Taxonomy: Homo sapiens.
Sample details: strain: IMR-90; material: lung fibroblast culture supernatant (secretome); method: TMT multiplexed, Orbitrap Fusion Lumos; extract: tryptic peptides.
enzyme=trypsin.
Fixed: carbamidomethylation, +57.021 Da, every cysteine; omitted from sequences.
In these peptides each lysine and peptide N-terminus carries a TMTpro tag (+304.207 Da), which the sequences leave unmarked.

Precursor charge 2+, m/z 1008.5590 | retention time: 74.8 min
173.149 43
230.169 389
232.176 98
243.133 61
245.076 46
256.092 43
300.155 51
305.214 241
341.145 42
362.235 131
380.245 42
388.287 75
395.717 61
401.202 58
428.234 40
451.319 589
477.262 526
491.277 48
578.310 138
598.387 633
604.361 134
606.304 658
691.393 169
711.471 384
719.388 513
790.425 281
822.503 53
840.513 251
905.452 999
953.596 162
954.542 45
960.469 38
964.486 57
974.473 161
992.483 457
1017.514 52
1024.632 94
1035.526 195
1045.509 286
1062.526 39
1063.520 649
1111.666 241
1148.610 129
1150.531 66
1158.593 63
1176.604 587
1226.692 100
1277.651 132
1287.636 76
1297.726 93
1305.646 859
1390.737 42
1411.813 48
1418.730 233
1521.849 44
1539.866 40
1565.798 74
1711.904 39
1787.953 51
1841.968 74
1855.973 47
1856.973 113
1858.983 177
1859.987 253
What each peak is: {"y1 +K": 451.319, "y2 +F": 598.387, "y3 +I": 711.471, "y4 +E": 840.513, "y5 +L": 953.596, "y6 +A": 1024.632, "y7 +S": 1111.666, "y8 +D": 1226.692, "y9 +A": 1297.726, "y11 +EL": 1539.866, "b1 +G": 362.235, "b2 +D": 477.262, "b3 +E": 606.304, "b4 +L": 719.388, "b5 +A": 790.425, "b6 +D": 905.452, "b7 +S": 992.483, "b8 +A": 1063.520, "b9 +L": 1176.604, "b10 +E": 1305.646, "b11 +I": 1418.730, "b12 +F": 1565.798, "y4-H2O": 822.503, "y11-H2O": 1521.849, "b7-H2O": 974.473, "b8-H2O": 1045.509, "b9-H2O": 1158.593, "b10-H2O": 1287.636, "a3": 578.310, "a4": 691.393, "a7": 964.486, "a8": 1035.526, "a9": 1148.610, "a10": 1277.651, "a11": 1390.737, "internal EL": 243.133, "internal DE": 245.076, "internal LAD": 300.155, "internal SALE": 401.202, "cleaved tag": 305.214}
Proposed peptides:
1. GDELADSALEIFK (very high)
Chemical formula: C78[13C]14H148N16[15N]4O29 | Monoisotopic mass: 2015.1072 Da | Share of listed intensity explained: 84% | Bond coverage: 12 of 12 | Precursor neutral mass: 2015.103 Da